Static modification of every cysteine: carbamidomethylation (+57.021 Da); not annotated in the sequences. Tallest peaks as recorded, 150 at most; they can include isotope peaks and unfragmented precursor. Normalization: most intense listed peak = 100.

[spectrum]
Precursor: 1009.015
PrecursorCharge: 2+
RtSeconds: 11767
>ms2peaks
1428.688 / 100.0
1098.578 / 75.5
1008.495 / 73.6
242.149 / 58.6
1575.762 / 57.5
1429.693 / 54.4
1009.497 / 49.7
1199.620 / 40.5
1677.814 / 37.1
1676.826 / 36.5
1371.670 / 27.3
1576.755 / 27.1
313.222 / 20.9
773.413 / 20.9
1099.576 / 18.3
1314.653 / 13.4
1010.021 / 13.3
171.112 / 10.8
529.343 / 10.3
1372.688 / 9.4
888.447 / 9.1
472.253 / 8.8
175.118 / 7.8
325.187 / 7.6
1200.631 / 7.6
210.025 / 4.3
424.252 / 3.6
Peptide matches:
1) LGAVTFGGDTPLDEDLLQR [confident, 99%]
Calculated mass: 2016.0164 Da | Share of listed intensity explained: 72% | Backbone bonds with an ion: 13 of 18 | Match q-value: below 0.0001 | Protein: Translocation and assembly module subunit TamA (PP_2892, Q88IV7) | Position in protein: 197-215 | Taxon: Pseudomonas putida | Residues the ladder does not order: L1-G2, P11-L12, E14-D15, L16-Q18
Fragment annotation: [(171.11, "b2"), (175.12, "y1"), (242.15, "b3"), (424.25, "b5-H2O"), (529.34, "y4"), (773.41, "y6"), (888.45, "y7"), (1098.58, "y9"), (1099.58, "y9 isotope"), (1199.62, "y10"), (1200.63, "y10 isotope"), (1314.65, "y11"), (1371.67, "y12"), (1428.69, "y13"), (1429.69, "y13 isotope"), (1575.76, "y14"), (1576.76, "y14 isotope"), (1676.83, "y15")]

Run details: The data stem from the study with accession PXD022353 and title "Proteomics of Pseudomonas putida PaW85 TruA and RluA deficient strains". organism=Pseudomonas putida KT2440. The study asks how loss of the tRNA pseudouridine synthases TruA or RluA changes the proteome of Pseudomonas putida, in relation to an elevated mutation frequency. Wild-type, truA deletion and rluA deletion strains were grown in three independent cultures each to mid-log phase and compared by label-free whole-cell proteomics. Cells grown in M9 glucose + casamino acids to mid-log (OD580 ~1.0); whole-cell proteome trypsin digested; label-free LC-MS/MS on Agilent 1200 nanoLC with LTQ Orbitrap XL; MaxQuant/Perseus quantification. Conditions of this sample: strain: PaW85 (KT2440 isogenic); material: whole cells; genotype: truA deletion; medium: M9 glucose + casamino acids; time: mid-log phase. Proteolysis was carried out with trypsin. These spectra were measured on LTQ Orbitrap XL.